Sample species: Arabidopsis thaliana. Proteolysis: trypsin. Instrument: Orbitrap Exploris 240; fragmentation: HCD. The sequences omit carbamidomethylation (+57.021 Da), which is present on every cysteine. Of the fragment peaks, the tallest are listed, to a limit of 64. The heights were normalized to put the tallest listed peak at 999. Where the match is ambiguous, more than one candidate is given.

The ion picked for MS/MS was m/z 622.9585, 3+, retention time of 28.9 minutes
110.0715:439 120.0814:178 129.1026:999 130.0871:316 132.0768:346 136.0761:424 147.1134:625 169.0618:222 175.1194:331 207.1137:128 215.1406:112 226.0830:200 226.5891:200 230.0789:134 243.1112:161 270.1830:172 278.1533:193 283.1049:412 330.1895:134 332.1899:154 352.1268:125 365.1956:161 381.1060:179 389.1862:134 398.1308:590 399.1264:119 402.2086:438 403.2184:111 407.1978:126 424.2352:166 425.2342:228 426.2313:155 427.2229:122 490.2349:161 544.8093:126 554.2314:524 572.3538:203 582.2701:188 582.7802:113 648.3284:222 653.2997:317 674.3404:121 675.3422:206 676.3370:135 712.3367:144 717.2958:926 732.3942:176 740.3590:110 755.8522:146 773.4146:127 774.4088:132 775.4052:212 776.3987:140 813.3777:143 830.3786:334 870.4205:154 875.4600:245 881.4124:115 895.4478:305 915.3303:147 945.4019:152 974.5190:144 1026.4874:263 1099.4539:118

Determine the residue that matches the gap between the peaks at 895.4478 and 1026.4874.
Delta = 131.0396; match: methionine (M) (residue mass 131.0405).

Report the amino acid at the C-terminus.
Arginine (R)

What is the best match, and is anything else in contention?
1) NQNSPYHMYCGIVQR 99%

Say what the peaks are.
- y(1) +R, 175.1194
- y(5), 572.3538
- y(7) +YC, 895.4478
- y(8) +M, 1026.4874
- y(11) 2+ +PYH, 712.3367
- y(12) 2+ +S, 755.8522
- b(2) +NQ, 243.1112
- b(2)-NH3, 226.0830
- imm. H, 110.0715
- imm. Y, 136.0761

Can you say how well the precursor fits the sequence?
The error is +12.6 ppm, given a calculated m/z of 622.9507.

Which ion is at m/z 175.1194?
The signal at m/z 175.1194 corresponds to y(1), namely the last residue (R), charge 1+.

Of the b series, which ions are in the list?
b2.